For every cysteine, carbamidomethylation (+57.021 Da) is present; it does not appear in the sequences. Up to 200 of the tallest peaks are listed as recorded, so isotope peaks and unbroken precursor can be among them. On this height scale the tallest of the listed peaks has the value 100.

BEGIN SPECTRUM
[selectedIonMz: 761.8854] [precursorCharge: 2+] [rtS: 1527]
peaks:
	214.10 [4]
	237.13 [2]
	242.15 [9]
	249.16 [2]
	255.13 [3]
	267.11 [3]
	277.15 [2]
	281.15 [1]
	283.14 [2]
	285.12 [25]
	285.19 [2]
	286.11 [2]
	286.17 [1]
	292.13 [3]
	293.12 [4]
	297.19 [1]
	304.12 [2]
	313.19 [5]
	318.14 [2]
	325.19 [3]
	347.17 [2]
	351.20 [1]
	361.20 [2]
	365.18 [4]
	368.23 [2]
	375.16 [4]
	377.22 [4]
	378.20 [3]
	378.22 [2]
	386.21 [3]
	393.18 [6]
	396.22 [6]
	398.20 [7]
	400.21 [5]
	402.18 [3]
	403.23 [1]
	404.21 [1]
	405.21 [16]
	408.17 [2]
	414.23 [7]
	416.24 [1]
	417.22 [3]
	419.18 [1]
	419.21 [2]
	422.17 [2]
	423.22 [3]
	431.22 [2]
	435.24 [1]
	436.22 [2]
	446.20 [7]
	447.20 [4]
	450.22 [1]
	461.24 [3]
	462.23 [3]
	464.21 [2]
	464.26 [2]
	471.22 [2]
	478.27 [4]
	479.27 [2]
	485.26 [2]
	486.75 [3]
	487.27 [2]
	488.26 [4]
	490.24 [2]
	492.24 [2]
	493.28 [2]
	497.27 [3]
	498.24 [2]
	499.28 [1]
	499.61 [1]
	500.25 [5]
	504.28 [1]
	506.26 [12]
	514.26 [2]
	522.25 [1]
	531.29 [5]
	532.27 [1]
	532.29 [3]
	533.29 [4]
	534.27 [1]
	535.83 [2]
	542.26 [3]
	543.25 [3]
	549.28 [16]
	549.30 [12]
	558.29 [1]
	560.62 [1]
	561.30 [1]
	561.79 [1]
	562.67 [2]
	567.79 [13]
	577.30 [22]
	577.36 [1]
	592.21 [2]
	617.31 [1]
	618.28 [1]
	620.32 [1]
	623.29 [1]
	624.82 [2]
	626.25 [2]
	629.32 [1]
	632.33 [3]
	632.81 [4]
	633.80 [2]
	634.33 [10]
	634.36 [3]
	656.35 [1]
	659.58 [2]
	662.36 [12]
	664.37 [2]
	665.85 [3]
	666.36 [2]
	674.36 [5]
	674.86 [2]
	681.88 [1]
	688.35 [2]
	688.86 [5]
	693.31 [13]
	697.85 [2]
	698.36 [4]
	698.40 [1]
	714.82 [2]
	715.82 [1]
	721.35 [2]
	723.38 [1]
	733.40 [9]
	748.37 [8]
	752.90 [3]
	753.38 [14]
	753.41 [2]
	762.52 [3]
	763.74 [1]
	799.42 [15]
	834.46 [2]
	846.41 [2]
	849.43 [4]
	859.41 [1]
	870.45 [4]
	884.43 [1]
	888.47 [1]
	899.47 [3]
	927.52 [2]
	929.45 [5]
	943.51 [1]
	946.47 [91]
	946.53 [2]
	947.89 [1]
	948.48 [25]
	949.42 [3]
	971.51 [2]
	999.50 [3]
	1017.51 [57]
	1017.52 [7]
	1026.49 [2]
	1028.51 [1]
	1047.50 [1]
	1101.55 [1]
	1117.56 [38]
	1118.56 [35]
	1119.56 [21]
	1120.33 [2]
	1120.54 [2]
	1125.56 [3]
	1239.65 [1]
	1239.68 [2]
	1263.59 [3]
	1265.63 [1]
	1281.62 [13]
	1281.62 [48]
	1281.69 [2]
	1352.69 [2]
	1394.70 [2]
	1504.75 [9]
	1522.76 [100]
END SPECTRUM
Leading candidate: GAIYTAPTNHVLHE [confident, 99%]
Mods: none; Elemental formula: C68H103N19O21; Theoretical neutral mass: 1521.7576 Da; Mass error: -0.9 ppm; Share of listed intensity explained: 53%; Cleavages seen: 12 of 13; Taxon: Caulobacter vibrioides; Peptide ends: one end was not made by the enzyme; Stretches of unproven order: G1-A2
Labelled peaks:
ion	m/z
y2+	285.12
y3+	398.20
y4+	497.27
y5+	634.33
y6+	748.37
y7+	849.43
y8+	946.47
y9+	1017.51
y11+	1281.62
y12+	1394.70
y12++	697.85
b3+	242.15
b4+	405.21
b5+	506.26
b6+	577.30
b7+	674.36
b10+	1026.49
b11+	1125.56
b13++	688.35
y2-H2O+	267.11
y8-NH3+	929.45
y9-H2O+	999.50
y9-H2O++	500.25
y11-H2O+	1263.59
y11-NH3++	632.81
y12-H2O++	688.86
b5-H2O+	488.26
b7-H2O+	656.35
a4+	377.22
a5+	478.27
a6+	549.30
precursor-NH3++	753.38
precursor+	1522.76
internal IY-CO	249.16
internal IY	277.15
internal NHVL	464.26
internal PTNHV	549.28
internal PTNHVL	662.36
a4+ 13C	378.22
a5+ 13C	479.27
y12++ 13C	698.36

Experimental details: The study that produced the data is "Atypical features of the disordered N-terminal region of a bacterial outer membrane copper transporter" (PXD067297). Sample organism: Caulobacter vibrioides NA1000. Sample conditions: strain: NA1000; medium: PYE. Enzymatic digestion was performed using trypsin. The spectra were recorded on timsTOF Pro.